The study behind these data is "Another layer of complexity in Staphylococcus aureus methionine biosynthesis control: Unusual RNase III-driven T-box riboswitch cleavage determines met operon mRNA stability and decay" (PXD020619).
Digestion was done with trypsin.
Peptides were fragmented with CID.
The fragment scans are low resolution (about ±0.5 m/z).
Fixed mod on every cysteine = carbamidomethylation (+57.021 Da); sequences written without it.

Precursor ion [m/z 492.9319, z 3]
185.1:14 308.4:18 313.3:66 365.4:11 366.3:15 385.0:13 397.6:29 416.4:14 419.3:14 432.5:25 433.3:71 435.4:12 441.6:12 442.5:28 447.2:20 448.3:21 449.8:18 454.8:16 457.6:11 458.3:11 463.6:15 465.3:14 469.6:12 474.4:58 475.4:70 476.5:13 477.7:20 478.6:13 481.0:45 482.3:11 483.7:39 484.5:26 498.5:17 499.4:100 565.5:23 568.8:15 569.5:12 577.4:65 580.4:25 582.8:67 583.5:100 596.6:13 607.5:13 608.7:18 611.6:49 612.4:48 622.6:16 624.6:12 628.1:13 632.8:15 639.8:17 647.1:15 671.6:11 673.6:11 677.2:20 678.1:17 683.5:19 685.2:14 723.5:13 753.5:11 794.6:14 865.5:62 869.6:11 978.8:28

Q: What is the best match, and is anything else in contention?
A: R[Label:13C(6)15N(4)]AQEIDAALWGAR[Label:13C(6)15N(4)] [99%]

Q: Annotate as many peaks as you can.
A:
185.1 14 y1
308.4 18 none
313.3 66 y3
365.4 11 none
366.3 15 b3
385.0 13 none
397.6 29 none
416.4 14 none
419.3 14 none
432.5 25 none
433.3 71 b8^2
435.4 12 y8^2
441.6 12 none
442.5 28 none
447.2 20 none
448.3 21 none
449.8 18 none
454.8 16 none
457.6 11 none
458.3 11 none
463.6 15 none
465.3 14 none
469.6 12 none
474.4 58 none
475.4 70 none
476.5 13 none
477.7 20 none
478.6 13 none
481.0 45 b9-18^2
482.3 11 y4-17
483.7 39 none
484.5 26 none
498.5 17 none
499.4 100 y4
565.5 23 none
568.8 15 none
569.5 12 none
577.4 65 none
580.4 25 none
582.8 67 b10^2
583.5 100 none
596.6 13 none
607.5 13 none
608.7 18 none
611.6 49 b11^2
612.4 48 y5
622.6 16 none
624.6 12 none
628.1 13 none
632.8 15 none
639.8 17 none
647.1 15 b12^2 or y12-18^2
671.6 11 none
673.6 11 none
677.2 20 none
678.1 17 none
683.5 19 y6
685.2 14 none
723.5 13 b6
753.5 11 none
794.6 14 none
865.5 62 b8
869.6 11 y8
978.8 28 none